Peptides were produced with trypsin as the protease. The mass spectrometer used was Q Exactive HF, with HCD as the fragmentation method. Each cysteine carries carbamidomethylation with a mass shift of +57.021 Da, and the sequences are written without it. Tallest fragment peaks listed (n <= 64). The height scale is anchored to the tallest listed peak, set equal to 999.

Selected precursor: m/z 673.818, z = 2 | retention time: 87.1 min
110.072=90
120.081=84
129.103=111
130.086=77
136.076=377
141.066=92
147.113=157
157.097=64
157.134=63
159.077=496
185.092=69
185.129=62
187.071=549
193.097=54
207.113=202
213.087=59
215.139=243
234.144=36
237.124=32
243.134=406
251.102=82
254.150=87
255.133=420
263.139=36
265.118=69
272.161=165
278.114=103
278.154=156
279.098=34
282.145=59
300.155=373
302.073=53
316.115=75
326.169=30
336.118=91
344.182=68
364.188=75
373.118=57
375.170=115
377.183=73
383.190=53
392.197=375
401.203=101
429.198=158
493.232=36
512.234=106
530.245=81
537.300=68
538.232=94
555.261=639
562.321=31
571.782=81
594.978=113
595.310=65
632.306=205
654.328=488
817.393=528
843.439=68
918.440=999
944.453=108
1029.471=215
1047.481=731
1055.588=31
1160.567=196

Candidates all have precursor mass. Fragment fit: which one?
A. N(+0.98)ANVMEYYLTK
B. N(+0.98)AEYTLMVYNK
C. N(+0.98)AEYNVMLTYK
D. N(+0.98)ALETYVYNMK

Candidate D. b and y ions matched to peaks: 3 for A, 5 for B, 4 for C and 13 for D.

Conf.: secure, 98%
Marked peaks: 129.10: y1-H2O; 130.09: y1-NH3; 136.08: Imm-Y; 147.11: y1; 157.13: internal-AL-CO; 159.08: a2; 185.13: internal-AL; 187.07: b2; 215.14: internal-LE-CO; 237.12: internal-TY-CO; 243.13: internal-LE; 263.14: internal-YV; 265.12: internal-TY; 272.16: a3; 278.11: internal-YN; 278.15: y2; 282.15: b3-H2O; 300.16: b3; 326.17: internal-LET-H2O; 344.18: internal-LET; 364.19: internal-TYV; 375.17: y3-NH3; 377.18: internal-VYN; 392.20: y3; 401.20: a4; 429.20: b4; 493.23: internal-ETYV; 512.23: b5-H2O; 530.25: b5; 538.23: y4-NH3; 555.26: y4; 571.78: y9-H2O++; 654.33: y5; 817.39: y6; 918.44: y7; 1029.47: y8-H2O; 1047.48: y8; 1160.57: y9